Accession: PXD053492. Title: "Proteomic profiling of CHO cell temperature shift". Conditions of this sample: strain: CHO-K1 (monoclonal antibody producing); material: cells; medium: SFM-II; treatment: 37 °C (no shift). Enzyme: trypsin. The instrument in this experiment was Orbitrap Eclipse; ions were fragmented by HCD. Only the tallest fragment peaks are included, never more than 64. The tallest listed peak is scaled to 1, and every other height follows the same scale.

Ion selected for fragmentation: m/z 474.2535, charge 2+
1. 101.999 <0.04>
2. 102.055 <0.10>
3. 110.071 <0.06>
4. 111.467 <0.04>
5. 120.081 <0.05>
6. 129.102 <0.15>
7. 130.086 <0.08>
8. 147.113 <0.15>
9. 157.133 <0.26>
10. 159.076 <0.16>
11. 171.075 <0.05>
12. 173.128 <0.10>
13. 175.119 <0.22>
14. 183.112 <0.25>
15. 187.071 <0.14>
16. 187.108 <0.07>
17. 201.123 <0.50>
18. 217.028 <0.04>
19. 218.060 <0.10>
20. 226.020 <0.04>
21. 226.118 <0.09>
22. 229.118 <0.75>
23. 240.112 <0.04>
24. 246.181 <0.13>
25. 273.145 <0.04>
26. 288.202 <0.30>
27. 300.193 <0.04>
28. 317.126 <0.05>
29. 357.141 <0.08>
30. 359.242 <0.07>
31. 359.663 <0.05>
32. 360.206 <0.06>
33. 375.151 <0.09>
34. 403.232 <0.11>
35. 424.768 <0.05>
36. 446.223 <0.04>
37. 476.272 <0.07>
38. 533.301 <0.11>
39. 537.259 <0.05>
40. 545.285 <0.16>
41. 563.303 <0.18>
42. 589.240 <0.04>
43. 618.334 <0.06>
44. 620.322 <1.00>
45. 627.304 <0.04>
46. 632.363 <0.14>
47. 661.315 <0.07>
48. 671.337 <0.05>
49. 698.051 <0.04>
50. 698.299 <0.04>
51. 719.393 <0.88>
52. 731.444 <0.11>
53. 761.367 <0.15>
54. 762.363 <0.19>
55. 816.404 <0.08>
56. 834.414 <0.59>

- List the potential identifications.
  LDVGSTEVK (99%)

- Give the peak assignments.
  * 620.322 = y6
* 719.393 = y7
* 229.118 = b2
* 834.414 = y8
* 201.123 = a2
* 563.303 = y5
* 147.113 = y1
* 129.102 = y1-H2O
* 246.181 = y2
* 102.055 = immonium E
* 375.151 = int GSTE
* 130.086 = y1-NH3
* 816.404 = y8-H2O
* 476.272 = y4
* 300.193 = a3

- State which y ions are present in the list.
  y1, y2, y4, y5, y6, y7 and y8.

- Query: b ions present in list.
  b2.

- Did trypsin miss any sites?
  None.